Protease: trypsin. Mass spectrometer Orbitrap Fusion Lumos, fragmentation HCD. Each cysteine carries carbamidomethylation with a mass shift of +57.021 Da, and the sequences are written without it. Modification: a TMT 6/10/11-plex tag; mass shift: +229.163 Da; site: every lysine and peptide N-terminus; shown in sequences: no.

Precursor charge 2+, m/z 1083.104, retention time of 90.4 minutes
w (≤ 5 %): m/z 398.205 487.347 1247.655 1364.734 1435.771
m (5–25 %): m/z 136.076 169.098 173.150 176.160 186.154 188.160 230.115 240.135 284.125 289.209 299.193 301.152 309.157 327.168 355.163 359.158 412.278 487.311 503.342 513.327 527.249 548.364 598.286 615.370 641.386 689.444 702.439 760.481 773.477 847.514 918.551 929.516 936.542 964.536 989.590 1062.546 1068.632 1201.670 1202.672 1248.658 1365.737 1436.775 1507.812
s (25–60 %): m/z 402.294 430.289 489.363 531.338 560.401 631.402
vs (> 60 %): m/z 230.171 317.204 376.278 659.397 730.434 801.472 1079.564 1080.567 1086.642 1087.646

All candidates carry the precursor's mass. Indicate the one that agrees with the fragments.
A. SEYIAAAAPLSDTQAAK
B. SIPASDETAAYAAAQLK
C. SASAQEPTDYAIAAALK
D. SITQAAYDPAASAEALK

Candidate D. Count the b and y ions that match: 2 for A, 5 for B, 4 for C and 21 for D.

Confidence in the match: 0.99
Fragment assignments:
136.076  immonium Y
169.098  int PA
230.115  int TQ
230.171  intact tag
240.135  int PAA
284.125  int DPA
289.209  a1
301.152  int TQA
317.204  b1
327.168  int PAAS
355.163  int DPAA
359.158  int ASAE
376.278  y1
398.205  int PAASA
402.294  a2
412.278  b2-18
430.289  b2
489.363  y2
503.342  a3
513.327  b3-18
527.249  int PAASAE
531.338  b3
560.401  y3
631.402  a4
641.386  b4-18
659.397  b4
689.444  y4
702.439  a5
730.434  b5
760.481  y5
773.477  a6
801.472  b6
847.514  y6
918.551  y7
936.542  a7
964.536  b7
989.590  y8
1062.546  b8-17
1068.632  y9-18
1079.564  b8
1080.567  b8 isotope
1086.642  y9
1087.646  y9 isotope
1201.670  y10
1202.672  y10 isotope
1247.655  b10
1248.658  b10 isotope
1364.734  y11
1365.737  y11 isotope
1435.771  y12
1436.775  y12 isotope